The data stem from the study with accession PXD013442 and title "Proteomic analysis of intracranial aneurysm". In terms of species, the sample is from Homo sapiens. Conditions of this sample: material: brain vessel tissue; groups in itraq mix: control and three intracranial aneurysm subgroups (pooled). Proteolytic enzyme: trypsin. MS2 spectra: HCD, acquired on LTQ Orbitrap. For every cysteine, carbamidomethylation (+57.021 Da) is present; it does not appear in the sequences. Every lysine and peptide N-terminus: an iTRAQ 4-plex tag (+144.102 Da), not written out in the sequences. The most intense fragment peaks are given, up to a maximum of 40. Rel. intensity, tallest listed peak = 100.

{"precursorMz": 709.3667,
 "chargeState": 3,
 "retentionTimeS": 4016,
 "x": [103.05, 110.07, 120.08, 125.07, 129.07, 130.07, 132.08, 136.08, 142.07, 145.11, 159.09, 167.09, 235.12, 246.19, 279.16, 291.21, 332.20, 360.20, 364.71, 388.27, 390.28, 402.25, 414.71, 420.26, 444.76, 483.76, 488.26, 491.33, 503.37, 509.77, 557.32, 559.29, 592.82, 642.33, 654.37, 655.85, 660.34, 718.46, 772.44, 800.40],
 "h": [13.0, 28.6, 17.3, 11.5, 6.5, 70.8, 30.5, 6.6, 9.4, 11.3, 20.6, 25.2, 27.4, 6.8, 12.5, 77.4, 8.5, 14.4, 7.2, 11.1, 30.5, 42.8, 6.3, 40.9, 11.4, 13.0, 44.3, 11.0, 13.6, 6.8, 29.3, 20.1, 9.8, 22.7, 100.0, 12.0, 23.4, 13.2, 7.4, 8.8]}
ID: SGAQATWTELPWPHEK [0.99]
Modifications: only the fixed ones
Formula: C92[13C]6H144N24[15N]2O27
Monoisotopic mass: 2125.0836 Da
Error: -2.5 ppm
Intensity explained: 58%
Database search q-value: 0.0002
From protein: Hemopexin (HPX, P02790)
Observed mass: 2125.078 Da
Order not shown by the fragments: S1-A3, A5-T6, W7-W12
Fragment ions:
654.37	y4
291.21	y1
488.26	b4
402.25	y2-H2O
420.26	y2
557.32	y3
110.07	Imm-H
235.12	int(PH)
660.34	b6
642.33	b6-H2O
159.09	Imm-W
360.20	b3
279.16	y3^2
145.11	tag ion
332.20	a3
129.07	int(GA)